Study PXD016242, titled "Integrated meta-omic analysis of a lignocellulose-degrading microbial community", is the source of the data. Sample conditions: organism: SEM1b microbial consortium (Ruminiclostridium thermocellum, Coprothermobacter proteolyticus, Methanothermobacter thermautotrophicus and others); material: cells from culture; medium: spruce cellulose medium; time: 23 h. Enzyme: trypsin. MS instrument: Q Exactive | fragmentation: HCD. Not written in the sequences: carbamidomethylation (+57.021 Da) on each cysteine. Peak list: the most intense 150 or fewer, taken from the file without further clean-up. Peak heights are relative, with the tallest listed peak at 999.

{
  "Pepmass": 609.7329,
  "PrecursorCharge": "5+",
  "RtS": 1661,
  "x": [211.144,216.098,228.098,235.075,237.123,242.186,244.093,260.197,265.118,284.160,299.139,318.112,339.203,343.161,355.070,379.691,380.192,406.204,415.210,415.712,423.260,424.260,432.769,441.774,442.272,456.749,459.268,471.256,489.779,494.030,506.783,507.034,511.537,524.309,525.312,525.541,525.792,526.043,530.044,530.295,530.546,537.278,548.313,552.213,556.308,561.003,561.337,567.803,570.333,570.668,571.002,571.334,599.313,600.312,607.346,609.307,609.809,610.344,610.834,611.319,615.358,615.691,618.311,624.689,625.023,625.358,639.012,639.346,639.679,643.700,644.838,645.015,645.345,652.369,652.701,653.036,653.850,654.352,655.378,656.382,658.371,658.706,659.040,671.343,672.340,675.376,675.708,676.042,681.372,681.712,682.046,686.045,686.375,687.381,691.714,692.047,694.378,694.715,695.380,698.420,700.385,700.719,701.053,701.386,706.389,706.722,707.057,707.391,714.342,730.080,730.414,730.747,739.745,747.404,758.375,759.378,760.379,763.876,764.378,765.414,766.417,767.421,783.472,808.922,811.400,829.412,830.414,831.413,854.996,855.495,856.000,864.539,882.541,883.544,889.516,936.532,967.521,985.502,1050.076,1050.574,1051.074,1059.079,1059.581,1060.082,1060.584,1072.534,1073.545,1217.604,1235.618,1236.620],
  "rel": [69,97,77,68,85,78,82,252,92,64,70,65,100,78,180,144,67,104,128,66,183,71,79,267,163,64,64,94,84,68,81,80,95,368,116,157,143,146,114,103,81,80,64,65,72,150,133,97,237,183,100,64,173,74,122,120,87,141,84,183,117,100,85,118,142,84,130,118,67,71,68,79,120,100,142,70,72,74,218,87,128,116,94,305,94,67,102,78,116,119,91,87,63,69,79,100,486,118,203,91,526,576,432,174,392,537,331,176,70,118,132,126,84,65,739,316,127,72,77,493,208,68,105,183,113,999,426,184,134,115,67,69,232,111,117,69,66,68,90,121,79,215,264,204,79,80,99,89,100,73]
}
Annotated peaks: y2 260.197, y3 423.260, y4 524.309, y5 671.343, y6 758.375, y6++ 379.691, y7 829.412, y7++ 415.210, y9 985.502, y10 1072.534, b5 556.308, b6 655.378, b7 783.472, b8 882.541, b8++ 441.774, b15++ 854.996, b15+++ 570.333, b16++ 936.532, b16+++ 624.689, b17+++ 658.371, b18+++ 687.381, b19++ 1059.079, b19+++ 706.389, y2-H2O 242.186, y5-CH4SO 607.346, y6-CH4SO 694.378, y7-CH4SO 765.414, y7-H2O 811.400, y7-H2O++ 406.204, y19-NH3++ 1073.545, b8-H2O++ 432.769, b19-H2O++ 1050.076, internal PI 211.144, internal EN-CO 216.098, internal SM[+15.9949] 235.075, internal YT-CO 237.123, internal EN 244.093, internal YT 265.118, internal PIQ 339.203, internal ENV 343.161, internal KENV 471.256, y6++ 13C 380.192, y7++ 13C 415.712, y3 13C 424.260, b8++ 13C 442.272, y4 13C 525.312, b15+++ 13C 570.668, b15+++ 13C2 571.002, b15+++ 13C3 571.334, b16+++ 13C 625.023, b16+++ 13C2 625.358, b6 13C 656.382, b17+++ 13C 658.706, b17+++ 13C2 659.040, y6-CH4SO 13C 695.380, b19+++ 13C 706.722, b19+++ 13C2 707.057, b19+++ 13C3 707.391, y6 13C 759.378, y6 13C2 760.379, y7-CH4SO 13C 766.417, y7-CH4SO 13C2 767.421, y7 13C 830.414, y7 13C2 831.413, b15++ 13C 855.495, b15++ 13C2 856.000, b8 13C 883.544, b19-H2O++ 13C 1050.574, b19-H2O++ 13C2 1051.074, b19++ 13C 1059.581, b19++ 13C2 1060.082, b19++ 13C3 1060.584
Match: ALKENVKVPIQLHTHYTSGVASM[+15.9949]TYLK [high, 99%]
Modifications: oxidation on M23 | Formula: C137H222N36O40S | Precursor mass error: +3.8 ppm | Matched intensity: 59% | Bond coverage: 15 of 26 | Measured neutral mass: 3043.628 Da